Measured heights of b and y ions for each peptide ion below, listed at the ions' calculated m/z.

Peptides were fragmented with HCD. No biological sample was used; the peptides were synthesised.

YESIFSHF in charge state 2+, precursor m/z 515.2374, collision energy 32
166.0863 61 y1
293.1132 50 b2
303.1452 85 y2
380.1452 11 b3
390.1772 54 y3
537.2456 44 y4
650.3297 20 y5
737.3617 100 y6
866.4043 31 y7

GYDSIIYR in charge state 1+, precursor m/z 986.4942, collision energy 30
175.1190 31 y1
221.0921 3 b2
336.1190 7 b3
338.1823 8 y2
423.1510 20 b4
451.2664 7 y3
536.2351 12 b5
564.3504 4 y4
649.3192 4 b6
651.3824 100 y5
766.4094 4 y6

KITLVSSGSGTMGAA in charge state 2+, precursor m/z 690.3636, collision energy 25
161.0921 28 y2
218.1135 31 y3
242.1863 10 b2
343.2340 9 b3
349.1540 29 y4
450.2017 3 y5
456.3181 20 b4
507.2231 4 y6
516.2902 14 b11 2+
555.3865 100 b5
581.8105 10 b12 2+
610.3212 48 b13 2+
642.4185 17 b6
645.8397 48 b14 2+
651.2767 9 y8
729.4505 8 b7
738.3087 9 y9
786.4720 4 b8
825.3407 44 y10
873.5040 8 b9
924.4091 8 y11
930.5255 8 b10
1031.5731 48 b11
1162.6136 40 b12
1219.6351 22 b13

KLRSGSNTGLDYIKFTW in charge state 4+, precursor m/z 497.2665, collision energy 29
205.0972 32 y1
242.1863 6 b2
301.1665 1 b9 3+
306.1448 9 y2
347.6998 3 y5 2+
372.2116 6 b7 2+
422.7354 15 b8 2+
429.2314 9 y6 2+
451.2462 77 b9 2+
453.2133 3 y3
507.7882 31 b10 2+
543.2869 1 y8 2+
560.9738 4 b15 3+
565.3016 100 b11 2+
581.3082 38 y4
594.6563 7 b16 3+
646.8333 23 b12 2+
694.3923 20 y5
703.3754 10 b13 2+
743.4158 3 b7
767.4229 3 b14 2+
840.9570 1 b15 2+
857.4556 6 y6
901.4850 3 b9
972.4825 4 y7
1129.5961 2 b11

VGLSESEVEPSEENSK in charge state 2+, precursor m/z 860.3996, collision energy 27
147.1128 2 y1
157.0972 2 b2
234.1448 4 y2
270.1812 6 b3
348.1878 6 y3
357.2133 6 b4
477.2303 8 y4
486.2558 9 b5
573.2878 3 b6
606.2729 3 y5
693.3050 4 y6
702.3304 11 b7
725.8126 3 y13 2+
782.3547 3 y14 2+
790.3577 100 y7
801.3989 10 b8
810.8654 2 y15 2+
919.4003 51 y8
930.4415 16 b9
1018.4688 33 y9
1147.5114 17 y10
1234.5433 37 y11
1363.5859 13 y12
1450.6180 15 y13

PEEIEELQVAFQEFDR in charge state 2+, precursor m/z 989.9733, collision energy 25
175.1190 13 y1
227.1026 22 b2
290.1459 9 y2
356.1452 57 b3
437.2143 13 y3
469.2293 39 b4
566.2569 22 y4
570.2776 4 y9 2+
598.2719 35 b5
694.3155 26 y5
727.3145 39 b6
812.4043 9 y13 2+
840.3986 35 b7
841.3839 61 y6
912.4210 100 y7
968.4571 39 b8
1011.4894 61 y8
1067.5255 35 b9
1138.5626 17 b10
1139.5480 70 y9
1252.6321 35 y10
1285.6311 4 b11
1381.6747 26 y11
1510.7173 30 y12
1623.8013 9 y13
1752.8439 9 y14

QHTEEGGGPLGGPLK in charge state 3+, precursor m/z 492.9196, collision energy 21
147.1128 10 y1
260.1969 1 y2
266.1248 2 b2
313.1324 4 b5 2+
341.2183 100 y7 2+
341.6432 5 b6 2+
357.2496 3 y3
369.7291 30 y8 2+
370.1539 9 b7 2+
398.2398 7 y9 2+
398.6646 19 b8 2+
414.2711 13 y4
426.7505 8 y10 2+
447.1910 25 b9 2+
471.2926 65 y5
496.2150 4 b4
503.7331 7 b10 2+
532.2438 4 b11 2+
560.7545 3 b12 2+
584.3766 20 y6
609.2809 2 b13 2+
625.2576 8 b5
665.8229 5 b14 2+
681.4294 34 y7
682.2791 7 b6
738.4509 7 y8
739.3005 11 b7
795.4723 5 y9
796.3220 44 b8
852.4938 5 y10
1120.5018 1 b12

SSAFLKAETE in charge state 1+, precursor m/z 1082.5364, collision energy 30
246.1084 35 b3
393.1768 88 b4
506.2609 55 b5
577.2828 61 y5
690.3668 35 y6
705.3930 100 b7
834.4356 50 b8
935.4833 17 b9

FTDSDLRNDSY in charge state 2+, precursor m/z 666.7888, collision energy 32
182.0812 27 y1
249.1234 36 b2
269.1132 14 y2
364.1503 7 b3
451.1823 2 b4
532.7358 1 b9 2+
566.2093 3 b5
654.2842 20 y5
767.3682 84 y6
835.3945 4 b7
882.3952 21 y7
949.4374 2 b8
969.4272 47 y8
1064.4644 12 b9
1084.4541 100 y9
1151.4963 6 b10
1185.5018 41 y10

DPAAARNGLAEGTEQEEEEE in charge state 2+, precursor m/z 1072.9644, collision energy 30
148.0604 29 y1
213.0870 27 b2
277.1030 24 y2
284.1241 44 b3
355.1612 31 b4
406.1456 16 y3
426.1983 15 b5
533.7675 6 b11 2+
535.1882 12 y4
562.2782 3 b12 2+
582.2994 27 b6
612.8020 4 b13 2+
664.2308 10 y5
677.3233 8 b14 2+
696.3423 20 b7
741.3526 15 b15 2+
753.3638 15 b8
792.2894 18 y6
805.8739 30 b16 2+
866.4479 90 b9
870.3952 17 b17 2+
921.3320 4 y7
934.9165 12 b18 2+
937.4850 81 b10
1022.3796 3 y8
1066.5276 100 b11
1079.4011 7 y9
1123.5491 20 b12
1208.4437 6 y10
1224.5967 28 b13
1279.4808 6 y11
1353.6393 33 b14
1481.6979 13 b15
1610.7405 3 b16

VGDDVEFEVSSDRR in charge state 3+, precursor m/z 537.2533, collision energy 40
157.0972 31 b2
166.1137 26 y2 2+
175.1190 100 y1
267.1432 2 y4 2+
272.1241 12 b3
310.6592 6 y5 2+
331.2201 97 y2
360.1934 26 y6 2+
387.1510 22 b4
424.7147 13 y7 2+
498.2489 65 y8 2+
562.7702 47 y9 2+
612.3044 84 y10 2+
620.3110 11 y5
669.8179 58 y11 2+
718.3204 2 b13 2+
719.3795 9 y6
727.3313 19 y12 2+
755.8420 97 y13 2+
848.4221 6 y7
995.4905 7 y8
1124.5331 5 y9

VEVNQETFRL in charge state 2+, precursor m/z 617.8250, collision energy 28
229.1183 100 b2
288.2030 9 y2
328.1867 13 b3
397.2138 4 y6 2+
435.2714 10 y3
442.2296 5 b4
454.2352 5 y7 2+
503.7694 10 y8 2+
536.3191 27 y4
552.2776 5 b9 2+
568.2908 2 y9 2+
570.2882 3 b5
665.3617 39 y5
699.3308 2 b6
793.4203 37 y6
907.4632 81 y7
1006.5316 82 y8
1135.5742 14 y9